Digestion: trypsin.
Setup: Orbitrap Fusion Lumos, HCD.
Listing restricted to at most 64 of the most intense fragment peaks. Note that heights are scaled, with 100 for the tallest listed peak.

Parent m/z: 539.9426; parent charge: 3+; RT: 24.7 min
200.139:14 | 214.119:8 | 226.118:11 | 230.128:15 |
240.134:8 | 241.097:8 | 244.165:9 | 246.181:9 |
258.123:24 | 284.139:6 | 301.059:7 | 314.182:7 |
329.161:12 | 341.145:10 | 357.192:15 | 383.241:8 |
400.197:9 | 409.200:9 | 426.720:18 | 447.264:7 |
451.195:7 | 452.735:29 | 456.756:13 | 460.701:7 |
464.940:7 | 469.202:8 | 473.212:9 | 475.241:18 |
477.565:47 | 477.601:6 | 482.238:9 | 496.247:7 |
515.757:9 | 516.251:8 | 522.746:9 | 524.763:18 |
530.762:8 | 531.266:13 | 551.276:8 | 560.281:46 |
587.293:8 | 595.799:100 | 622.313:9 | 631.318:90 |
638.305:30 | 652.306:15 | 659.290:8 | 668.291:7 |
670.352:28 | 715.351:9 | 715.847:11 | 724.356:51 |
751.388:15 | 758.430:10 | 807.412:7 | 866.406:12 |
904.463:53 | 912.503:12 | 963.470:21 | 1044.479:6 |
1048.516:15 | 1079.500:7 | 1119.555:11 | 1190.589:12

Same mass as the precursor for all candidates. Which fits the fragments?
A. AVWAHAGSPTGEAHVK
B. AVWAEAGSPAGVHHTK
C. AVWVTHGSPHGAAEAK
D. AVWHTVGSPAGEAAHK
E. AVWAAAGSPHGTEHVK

Answer E: AVWAAAGSPHGTEHVK.

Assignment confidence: 99%
Ion assignments: y12^2 595.799 | y13^2 631.318 | y8 904.463 | y14^2 724.356 | y11^2 560.281 | y8^2 452.735 | y6 670.352 | internal WA 258.123 | y10^2 524.763 | b3 357.192 | internal WA-28 230.128 | y10 1048.516 | internal WAA 329.161 | y12 1190.589 | y14-17^2 715.847 | y11 1119.555 | internal WAAA 400.197 | y13-18^2 622.313 | y2 246.181 | y10-18^2 515.757 | y14-18^2 715.351 | y11-18^2 551.276 | internal PHGTEH 659.290 | y3 383.241 | y10-17^2 516.251 | internal AAA 214.119 | y9^2 496.247 | y7 807.412